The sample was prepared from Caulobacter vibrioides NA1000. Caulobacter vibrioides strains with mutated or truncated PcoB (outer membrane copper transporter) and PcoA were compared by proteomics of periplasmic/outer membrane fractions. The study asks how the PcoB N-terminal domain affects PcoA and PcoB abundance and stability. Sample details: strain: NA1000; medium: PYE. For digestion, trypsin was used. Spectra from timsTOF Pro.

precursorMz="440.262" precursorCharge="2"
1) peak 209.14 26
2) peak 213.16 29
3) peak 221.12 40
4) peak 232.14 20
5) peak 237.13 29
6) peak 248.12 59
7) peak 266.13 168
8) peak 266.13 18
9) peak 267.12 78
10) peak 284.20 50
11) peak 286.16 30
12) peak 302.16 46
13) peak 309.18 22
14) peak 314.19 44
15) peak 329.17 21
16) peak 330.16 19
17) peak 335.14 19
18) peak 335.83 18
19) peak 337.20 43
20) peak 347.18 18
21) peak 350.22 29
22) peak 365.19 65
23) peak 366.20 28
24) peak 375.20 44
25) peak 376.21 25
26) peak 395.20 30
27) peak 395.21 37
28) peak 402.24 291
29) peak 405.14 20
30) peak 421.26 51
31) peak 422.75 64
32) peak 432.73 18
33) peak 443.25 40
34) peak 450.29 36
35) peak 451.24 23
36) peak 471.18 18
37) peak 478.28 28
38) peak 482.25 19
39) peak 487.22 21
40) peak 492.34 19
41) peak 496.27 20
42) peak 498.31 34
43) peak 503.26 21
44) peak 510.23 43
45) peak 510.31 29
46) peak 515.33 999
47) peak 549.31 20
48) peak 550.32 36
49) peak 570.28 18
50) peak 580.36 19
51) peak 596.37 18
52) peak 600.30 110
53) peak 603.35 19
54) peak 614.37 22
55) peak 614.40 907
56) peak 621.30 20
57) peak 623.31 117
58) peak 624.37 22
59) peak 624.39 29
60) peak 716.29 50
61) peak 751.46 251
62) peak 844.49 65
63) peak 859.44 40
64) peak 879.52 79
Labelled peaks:
213.16 int. VI
232.14 y2
248.12 b3-H2O
266.13 b3
284.20 int. VIA
314.19 y3-NH3
337.20 a4
347.18 b4-H2O
350.22 int. HVI
365.19 b4
402.24 y4
421.26 int. AHVI
478.28 b5
498.31 y5-NH3
515.33 y5
549.31 b6
614.40 y6
751.46 y7
879.52 parent
ID: GAHVIAVGR, 0.99
Modifications: none | Formula: C38H66N14O10 | Explained intensity: 68% | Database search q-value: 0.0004 | Organism: Caulobacter vibrioides | Measured neutral mass: 878.509 Da | Cleavage: one end was not made by the enzyme | Order taken from the database: G1-A2, G8-R9